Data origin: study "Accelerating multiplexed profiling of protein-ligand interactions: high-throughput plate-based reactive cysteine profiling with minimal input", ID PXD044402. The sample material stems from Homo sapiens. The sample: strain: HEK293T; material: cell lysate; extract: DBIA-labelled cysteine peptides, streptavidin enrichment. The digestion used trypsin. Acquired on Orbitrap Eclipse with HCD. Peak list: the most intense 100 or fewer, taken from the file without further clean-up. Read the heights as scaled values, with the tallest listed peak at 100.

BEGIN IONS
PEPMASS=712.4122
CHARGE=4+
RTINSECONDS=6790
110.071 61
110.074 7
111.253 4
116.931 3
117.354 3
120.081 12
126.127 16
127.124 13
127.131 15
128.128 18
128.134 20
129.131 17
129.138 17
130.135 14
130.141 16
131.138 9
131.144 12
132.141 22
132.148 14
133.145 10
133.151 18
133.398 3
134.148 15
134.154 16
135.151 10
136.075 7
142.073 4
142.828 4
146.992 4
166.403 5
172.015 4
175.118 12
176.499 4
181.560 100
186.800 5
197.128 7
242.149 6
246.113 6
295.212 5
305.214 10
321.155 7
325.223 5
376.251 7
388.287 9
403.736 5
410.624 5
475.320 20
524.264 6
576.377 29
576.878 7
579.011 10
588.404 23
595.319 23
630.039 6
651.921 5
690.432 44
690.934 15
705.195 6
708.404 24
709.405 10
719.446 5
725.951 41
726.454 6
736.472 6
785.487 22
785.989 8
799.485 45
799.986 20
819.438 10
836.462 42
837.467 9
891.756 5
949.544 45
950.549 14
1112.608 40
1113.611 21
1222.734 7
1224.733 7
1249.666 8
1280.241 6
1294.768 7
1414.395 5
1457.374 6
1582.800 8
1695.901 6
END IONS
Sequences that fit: {"(+304.21)-AVLMK(+304.21)IDAFHYIQLGTVYR": "99%"}
Calculated mass: 2845.6174 Da; Bond coverage: 15 of 18; Protein match: 5'-nucleotidase domain-containing protein 3 (NT5DC3, Q86UY8); Residues: 157-175; Measured neutral mass: 2845.620 Da
Interpreted peaks: {"110.071": "immonium H", "120.081": "immonium F", "126.127": "reporter ion", "127.124": "reporter ion", "127.131": "reporter ion", "128.128": "reporter ion", "128.134": "reporter ion", "129.131": "reporter ion", "129.138": "reporter ion", "130.135": "reporter ion", "130.141": "reporter ion", "131.138": "reporter ion", "131.144": "reporter ion", "132.141": "reporter ion", "132.148": "reporter ion", "133.145": "reporter ion", "133.151": "reporter ion", "134.148": "reporter ion", "134.154": "reporter ion", "135.151": "reporter ion", "136.075": "immonium Y", "175.118": "y1", "242.149": "internal IQ", "305.214": "whole tag", "321.155": "y2-NH3", "376.251": "b1", "475.320": "b2", "576.377": "b5++", "576.878": "b5++ isotope", "579.011": "b10+++", "588.404": "b3", "595.319": "y5", "690.432": "b7++", "690.934": "b7++ isotope", "708.404": "y6", "709.405": "y6 isotope", "719.446": "b4", "725.951": "b8++", "726.454": "b8++ isotope", "799.485": "b9++", "799.986": "b9++ isotope", "819.438": "y7-NH3", "836.462": "y7", "837.467": "y7 isotope", "949.544": "y8", "950.549": "y8 isotope", "1112.608": "y9", "1113.611": "y9 isotope", "1249.666": "y10", "1582.800": "y13"}